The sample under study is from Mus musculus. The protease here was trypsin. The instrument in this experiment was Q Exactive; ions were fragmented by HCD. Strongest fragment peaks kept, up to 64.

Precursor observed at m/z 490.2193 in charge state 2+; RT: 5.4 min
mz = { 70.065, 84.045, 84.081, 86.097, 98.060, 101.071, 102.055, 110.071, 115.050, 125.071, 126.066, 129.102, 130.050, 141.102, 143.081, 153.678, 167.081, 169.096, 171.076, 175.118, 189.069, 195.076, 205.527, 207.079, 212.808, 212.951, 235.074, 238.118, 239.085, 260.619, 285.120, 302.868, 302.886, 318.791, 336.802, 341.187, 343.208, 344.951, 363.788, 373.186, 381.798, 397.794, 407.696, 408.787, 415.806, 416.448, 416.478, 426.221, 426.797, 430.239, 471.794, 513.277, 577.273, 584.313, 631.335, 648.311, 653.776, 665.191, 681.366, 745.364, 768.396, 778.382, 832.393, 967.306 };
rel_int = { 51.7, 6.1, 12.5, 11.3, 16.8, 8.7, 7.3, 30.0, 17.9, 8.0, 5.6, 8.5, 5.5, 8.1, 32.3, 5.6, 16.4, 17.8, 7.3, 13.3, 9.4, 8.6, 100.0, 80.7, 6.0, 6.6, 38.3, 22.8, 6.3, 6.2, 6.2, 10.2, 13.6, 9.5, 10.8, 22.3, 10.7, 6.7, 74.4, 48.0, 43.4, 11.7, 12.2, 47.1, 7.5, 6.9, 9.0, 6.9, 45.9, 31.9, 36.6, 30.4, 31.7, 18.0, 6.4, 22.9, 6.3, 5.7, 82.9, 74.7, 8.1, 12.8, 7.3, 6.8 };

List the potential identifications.
M[Oxidation]SPAM[Oxidation]SPAR
Reliability: confident, 99%
Other candidates: none in contention

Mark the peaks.
mz,ion
70.065,immonium P
171.076,b2-CH4SO
175.118,y1
207.079,a2
235.074,b2
341.187,y7-CH4SO^2
343.208,y3
373.186,y7^2
407.696,y8-H2O^2
430.239,y4
513.277,y5-CH4SO
577.273,y5
584.313,y6-CH4SO
648.311,y6
681.366,y7-CH4SO
745.364,y7
768.396,y8-CH4SO
832.393,y8

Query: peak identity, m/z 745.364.
That peak, m/z 745.364, is y7: the last 7 residues (PAMSPAR), charge 1+.